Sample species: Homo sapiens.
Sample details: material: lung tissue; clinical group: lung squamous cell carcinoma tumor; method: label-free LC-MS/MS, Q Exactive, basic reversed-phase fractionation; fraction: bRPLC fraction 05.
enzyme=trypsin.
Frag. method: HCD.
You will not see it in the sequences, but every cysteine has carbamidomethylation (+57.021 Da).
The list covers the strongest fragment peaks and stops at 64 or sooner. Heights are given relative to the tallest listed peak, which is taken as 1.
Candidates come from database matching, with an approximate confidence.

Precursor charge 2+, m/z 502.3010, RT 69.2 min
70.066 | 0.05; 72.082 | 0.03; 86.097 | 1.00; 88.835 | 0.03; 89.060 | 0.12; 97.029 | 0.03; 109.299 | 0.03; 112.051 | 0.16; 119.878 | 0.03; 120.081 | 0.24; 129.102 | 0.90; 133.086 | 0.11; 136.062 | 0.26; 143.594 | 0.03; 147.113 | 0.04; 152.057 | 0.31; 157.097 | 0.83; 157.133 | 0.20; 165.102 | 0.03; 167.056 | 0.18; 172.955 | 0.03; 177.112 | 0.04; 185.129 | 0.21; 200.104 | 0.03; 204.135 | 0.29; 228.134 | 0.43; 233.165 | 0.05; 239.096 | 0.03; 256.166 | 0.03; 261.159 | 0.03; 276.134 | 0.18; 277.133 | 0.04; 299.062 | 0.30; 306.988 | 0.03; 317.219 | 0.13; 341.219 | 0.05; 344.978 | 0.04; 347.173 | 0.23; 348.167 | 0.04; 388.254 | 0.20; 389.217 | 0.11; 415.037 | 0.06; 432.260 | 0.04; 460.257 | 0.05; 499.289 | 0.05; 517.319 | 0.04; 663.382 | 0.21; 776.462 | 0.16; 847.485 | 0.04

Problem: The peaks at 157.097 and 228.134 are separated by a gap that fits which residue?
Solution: Here the gap is 71.037, a match for alanine (A) with its residue mass of 71.037.

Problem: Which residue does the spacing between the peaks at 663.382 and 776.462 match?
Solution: The difference is 113.080, which corresponds to leucine or isoleucine (L/I), residue mass 113.084.

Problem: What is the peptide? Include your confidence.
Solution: [Carbamyl]-LALFQAIGK
Probability: 99%

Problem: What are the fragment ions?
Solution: [(86.097, "immonium L/I"), (120.081, "immonium F"), (129.102, "a1"), (147.113, "y1"), (157.097, "b1"), (157.133, "int AL-28"), (185.129, "int AL"), (200.104, "int QA"), (204.135, "y2"), (228.134, "b2"), (233.165, "int LF-28"), (261.159, "int LF"), (276.134, "int FQ"), (317.219, "y3"), (341.219, "b3"), (347.173, "int FQA"), (388.254, "y4"), (389.217, "int LFQ"), (460.257, "int ALFQ"), (499.289, "y5-17"), (663.382, "y6"), (776.462, "y7")]

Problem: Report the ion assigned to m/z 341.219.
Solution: m/z 341.219, ion b3, the first 3 residues (LAL), charge 1+.

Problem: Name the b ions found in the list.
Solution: b1, b2 and b3.